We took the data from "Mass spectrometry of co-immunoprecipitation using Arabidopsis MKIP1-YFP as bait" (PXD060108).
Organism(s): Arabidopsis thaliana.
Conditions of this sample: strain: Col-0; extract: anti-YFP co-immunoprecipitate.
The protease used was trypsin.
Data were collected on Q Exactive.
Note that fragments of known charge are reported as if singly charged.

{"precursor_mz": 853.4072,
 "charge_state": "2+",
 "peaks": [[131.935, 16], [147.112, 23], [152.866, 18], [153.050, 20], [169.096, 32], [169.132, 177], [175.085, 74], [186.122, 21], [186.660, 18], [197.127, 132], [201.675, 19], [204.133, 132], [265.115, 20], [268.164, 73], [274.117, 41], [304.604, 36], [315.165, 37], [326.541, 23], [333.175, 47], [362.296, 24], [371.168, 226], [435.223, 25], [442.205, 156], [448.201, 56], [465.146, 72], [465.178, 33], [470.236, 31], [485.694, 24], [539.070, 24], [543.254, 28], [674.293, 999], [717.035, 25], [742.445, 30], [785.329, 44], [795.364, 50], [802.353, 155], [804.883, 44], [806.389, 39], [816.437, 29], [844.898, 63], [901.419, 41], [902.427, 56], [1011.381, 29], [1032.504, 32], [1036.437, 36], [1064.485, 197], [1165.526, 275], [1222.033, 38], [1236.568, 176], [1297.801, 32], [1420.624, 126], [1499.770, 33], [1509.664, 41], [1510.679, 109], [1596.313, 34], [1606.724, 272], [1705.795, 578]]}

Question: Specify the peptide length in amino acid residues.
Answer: It contains 15 residues.

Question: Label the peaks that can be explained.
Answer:
mz,ion
147.112,y1 +K
204.133,y2 +G
333.175,y3 +E
448.201,y4 +D
674.293,y6 +PE
802.353,y7 +Q
901.419,y8 +V
1064.485,y9 +Y
1165.526,y10 +T
1236.568,y11 +A
1509.664,y13 +AW(ox)
1606.724,y14 +P
197.127,b2 +VP
268.164,b3 +A
470.236,b4 +W(ox)
1032.504,b9
186.122,y2-H2O
315.165,y3-H2O
785.329,y7-NH3
442.205,y8-H2O^2+
1420.624,y12-H2O
169.132,a2
1705.795,parent
169.096,int. PA
265.115,int. TY
274.117,int. AW(ox)
371.168,int. PAW(ox)
435.223,int. ATYV
543.254,int. PAW(ox)AT

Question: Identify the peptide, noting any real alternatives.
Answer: VPAW(ox)ATYVQPEDEGK
Reliability: 0.90

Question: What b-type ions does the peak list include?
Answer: b2, b3, b4 and b9.